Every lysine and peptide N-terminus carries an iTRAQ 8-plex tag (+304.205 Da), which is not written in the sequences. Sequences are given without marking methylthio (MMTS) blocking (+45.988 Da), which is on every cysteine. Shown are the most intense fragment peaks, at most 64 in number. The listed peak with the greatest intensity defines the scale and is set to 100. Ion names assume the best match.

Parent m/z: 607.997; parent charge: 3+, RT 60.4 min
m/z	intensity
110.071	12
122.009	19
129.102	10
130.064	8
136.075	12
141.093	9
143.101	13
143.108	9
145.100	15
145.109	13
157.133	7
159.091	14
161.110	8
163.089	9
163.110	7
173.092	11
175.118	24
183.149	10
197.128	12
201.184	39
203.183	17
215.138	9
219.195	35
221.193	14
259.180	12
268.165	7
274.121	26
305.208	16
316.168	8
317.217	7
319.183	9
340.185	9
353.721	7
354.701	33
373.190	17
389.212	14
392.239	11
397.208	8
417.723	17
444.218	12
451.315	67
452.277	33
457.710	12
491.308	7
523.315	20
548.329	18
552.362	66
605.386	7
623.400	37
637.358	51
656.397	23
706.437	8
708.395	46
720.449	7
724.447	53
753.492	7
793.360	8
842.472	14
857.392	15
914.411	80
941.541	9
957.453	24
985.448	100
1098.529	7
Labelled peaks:
* 451.315 = y1
* 552.362 = y2
* 623.400 = y3
* 724.447 = y4
* 452.277 = b1
* 523.315 = b2
* 637.358 = b3
* 708.395 = b4
* 857.392 = b5
* 914.411 = b6
* 985.448 = b7
* 1098.529 = b8
* 605.386 = y3-H2O
* 706.437 = y4-H2O
* 353.721 = y4-H2O++
* 957.453 = a7
* 173.092 = int TA
* 197.128 = int IT-H2O
* 215.138 = int IT
ID: FANACGAITATK (near certain)
Mods: only the fixed ones
Formula: C65[13C]14H132N20[15N]2O22S2
Monoisotopic mass: 1820.9738 Da
Explained intensity: 52%
Stretches of unproven order: none

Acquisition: This one is from Triticum aestivum. Flag leaf protein extracted in SDS buffer, chloroform/methanol precipitated, trypsin digested, reduced/alkylated (TCEP/MMTS), iTRAQ 8-plex labelled and pooled; high-pH C18 fractionation into 12 fractions; nanoLC C18 on Q Exactive HF, data-dependent MS/MS. Sample details: strain: near-isogenic line pair qDSI.4B.1-8; material: flag leaf; time: 7 days after anthesis; fraction: 8. Digest: trypsin. Which instrument? Q Exactive HF.